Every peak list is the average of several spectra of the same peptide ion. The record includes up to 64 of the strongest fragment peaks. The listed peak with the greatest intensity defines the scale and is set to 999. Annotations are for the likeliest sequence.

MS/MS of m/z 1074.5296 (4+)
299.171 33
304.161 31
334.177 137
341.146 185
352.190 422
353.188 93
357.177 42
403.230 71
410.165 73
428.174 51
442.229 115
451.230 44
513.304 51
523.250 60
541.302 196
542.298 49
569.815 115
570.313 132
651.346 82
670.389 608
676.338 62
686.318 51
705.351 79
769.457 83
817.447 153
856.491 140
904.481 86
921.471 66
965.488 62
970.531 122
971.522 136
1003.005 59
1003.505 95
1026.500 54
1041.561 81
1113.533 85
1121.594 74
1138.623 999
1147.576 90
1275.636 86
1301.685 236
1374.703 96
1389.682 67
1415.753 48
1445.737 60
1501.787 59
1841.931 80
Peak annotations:
y2+ +ER: 304.161
y3+ +V: 403.230
y6+ +PAV: 670.389
y7+ +V: 769.457
y8+ +S: 856.491
y9+ +N: 970.531
y10+ +A: 1041.561
y11+ +P: 1138.623
y11++: 569.815
y12+ +Y: 1301.685
y12++: 651.346
y14+ +SL: 1501.787
y17+ +PDQ: 1841.931
y17++: 921.471
y18++ +Y: 1003.005
b5+: 442.229
b6+ +V: 541.302
b8+ +YL: 817.447
b9+ +S: 904.481
b11+ +GW: 1147.576
b12+ +Q: 1275.636
b13+ +V: 1374.703
b14+ +A: 1445.737
y11-NH3+: 1121.594
a6+: 513.304
QVA internal: 299.171
AVY internal: 334.177
PDQ internal: 341.146
VAAD internal: 357.177
PDQS internal: 428.174
b6+ isotope: 542.298
y11++ isotope: 570.313
y9+ isotope: 971.522
y18++ isotope: 1003.505
Potential peptides:
1. AGIEAVYLSGWQVAADAN(+0.98)LAASMYPDQSLYPANSVPAVVER (almost certain)
PTMs: deamidation on N18
Elemental formula: C192H292N48O62S
Explained intensity: 80%
Protein: Isocitrate lyase (aceA, P0A9G6)
Species: Escherichia coli

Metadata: Source species: Escherichia coli. Spectra were acquired by HCD fragmentation.